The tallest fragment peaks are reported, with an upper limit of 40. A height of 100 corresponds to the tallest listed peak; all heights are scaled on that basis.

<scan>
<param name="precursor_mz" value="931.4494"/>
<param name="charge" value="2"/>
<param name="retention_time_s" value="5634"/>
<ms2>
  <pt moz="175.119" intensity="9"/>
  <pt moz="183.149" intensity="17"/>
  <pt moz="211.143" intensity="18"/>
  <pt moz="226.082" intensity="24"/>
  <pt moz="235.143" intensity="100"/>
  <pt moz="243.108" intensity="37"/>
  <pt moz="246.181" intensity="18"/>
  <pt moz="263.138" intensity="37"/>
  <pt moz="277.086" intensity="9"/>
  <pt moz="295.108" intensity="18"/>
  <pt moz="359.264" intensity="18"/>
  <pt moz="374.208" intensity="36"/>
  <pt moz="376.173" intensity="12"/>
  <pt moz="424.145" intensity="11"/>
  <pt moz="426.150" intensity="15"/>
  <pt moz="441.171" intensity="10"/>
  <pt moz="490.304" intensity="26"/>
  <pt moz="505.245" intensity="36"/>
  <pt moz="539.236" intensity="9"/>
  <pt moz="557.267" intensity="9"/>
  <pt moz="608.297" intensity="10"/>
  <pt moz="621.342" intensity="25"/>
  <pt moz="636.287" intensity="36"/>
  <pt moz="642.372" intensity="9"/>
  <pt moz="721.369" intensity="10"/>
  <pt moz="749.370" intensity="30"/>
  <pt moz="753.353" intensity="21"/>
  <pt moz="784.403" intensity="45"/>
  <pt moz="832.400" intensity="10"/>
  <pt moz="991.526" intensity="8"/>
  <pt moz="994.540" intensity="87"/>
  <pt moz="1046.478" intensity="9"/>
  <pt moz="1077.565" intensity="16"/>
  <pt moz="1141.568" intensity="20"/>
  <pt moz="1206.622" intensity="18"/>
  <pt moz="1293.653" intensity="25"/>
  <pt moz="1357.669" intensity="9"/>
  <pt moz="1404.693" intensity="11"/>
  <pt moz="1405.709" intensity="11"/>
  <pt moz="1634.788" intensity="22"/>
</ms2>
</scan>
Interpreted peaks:
  246.18 y2
  359.26 y3
  490.30 y4
  621.34 y5
  784.40 y6
  994.54 y8
  1141.57 y9
  1357.67 y11
  263.14 b2
  505.25 b4
  1206.62 y10-64
  1293.65 y11-64
  235.14 a2
  183.15 internal PI-28
  211.14 internal PI
  243.11 internal NQ
  277.09 internal EM(ox)
  295.11 internal YM
  374.21 internal PIY
  376.17 internal MML
  426.15 internal YMM
  539.24 internal IYMM
  636.29 internal PIYMM
  749.37 internal PIYMML
Candidate sequences:
  YVNQSEM(ox)PIYMMLVK (confidence 99%)
Mods: oxidation on M7
Elemental formula: C83H132N18O24S3
Monoisotopic mass: 1860.8824 Da
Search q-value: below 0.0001
Residues the ladder does not order: Y1-V2, N3-Q4, S5-E6, P8-I9, V14-K15

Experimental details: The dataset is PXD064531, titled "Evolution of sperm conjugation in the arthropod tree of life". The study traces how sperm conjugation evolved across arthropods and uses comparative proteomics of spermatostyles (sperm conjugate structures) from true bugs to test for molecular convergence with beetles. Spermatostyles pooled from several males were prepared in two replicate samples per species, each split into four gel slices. Sample details: organism: Cuerna striata; material: spermatostyles (pooled from several males); extract: SDS-PAGE gel slice, in-gel tryptic digest; fraction: gel slice 2. Proteolytic enzyme: trypsin. For these measurements the instrument was Orbitrap Fusion Lumos.